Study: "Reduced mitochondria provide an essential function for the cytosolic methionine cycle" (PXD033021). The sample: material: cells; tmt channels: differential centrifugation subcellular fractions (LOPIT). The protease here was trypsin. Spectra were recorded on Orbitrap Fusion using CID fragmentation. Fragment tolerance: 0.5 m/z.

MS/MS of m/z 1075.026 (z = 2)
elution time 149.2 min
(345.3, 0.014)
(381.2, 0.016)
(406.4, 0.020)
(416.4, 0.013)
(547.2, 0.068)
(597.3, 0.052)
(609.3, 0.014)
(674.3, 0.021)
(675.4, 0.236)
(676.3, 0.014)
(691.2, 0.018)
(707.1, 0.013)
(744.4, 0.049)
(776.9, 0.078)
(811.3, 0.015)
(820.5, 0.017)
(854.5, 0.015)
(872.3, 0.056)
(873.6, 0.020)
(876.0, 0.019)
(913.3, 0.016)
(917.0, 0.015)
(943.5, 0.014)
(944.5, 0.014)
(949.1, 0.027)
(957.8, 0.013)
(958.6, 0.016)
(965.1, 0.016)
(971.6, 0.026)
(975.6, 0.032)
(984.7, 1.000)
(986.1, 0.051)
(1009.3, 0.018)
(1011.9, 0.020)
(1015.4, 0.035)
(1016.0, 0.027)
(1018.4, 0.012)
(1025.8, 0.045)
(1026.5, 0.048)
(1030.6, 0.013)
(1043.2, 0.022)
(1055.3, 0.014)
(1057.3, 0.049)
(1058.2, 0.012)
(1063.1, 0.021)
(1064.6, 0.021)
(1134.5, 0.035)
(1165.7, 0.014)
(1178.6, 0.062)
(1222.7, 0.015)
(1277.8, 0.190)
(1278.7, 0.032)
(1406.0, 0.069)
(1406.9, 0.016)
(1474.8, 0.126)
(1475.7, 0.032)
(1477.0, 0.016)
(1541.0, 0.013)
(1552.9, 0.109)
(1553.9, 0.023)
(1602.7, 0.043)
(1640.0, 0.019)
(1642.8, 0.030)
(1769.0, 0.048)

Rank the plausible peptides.
(tmt)-GFLQPNEYVQFSEQAY - 0.99

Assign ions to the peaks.
  984.7 b15++
  675.4 b4+
  1277.8 b9+
  1474.8 y12+
  1552.9 b11+
  1406.0 b10+
  547.2 b3+
  1178.6 b8+
  872.3 y7+
  597.3 y5+
  744.4 y6+
  1769.0 b13+
  1602.7 y13+
  1015.4 b7+
  1134.5 y9+
  1278.7 b9+ M+1
  1475.7 y12+ M+1
  971.6 y8+
  1553.9 b11+ M+1
  406.4 a2+
  1406.9 b10+ M+1
  676.3 b4+ M+1

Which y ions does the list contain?
y5, y6, y7, y8, y9, y12 and y13.

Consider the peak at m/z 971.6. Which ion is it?
mz=971.6; ion=y8+; description=the last 8 residues (VQFSEQAY), charge 1+

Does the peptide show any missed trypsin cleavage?
None present.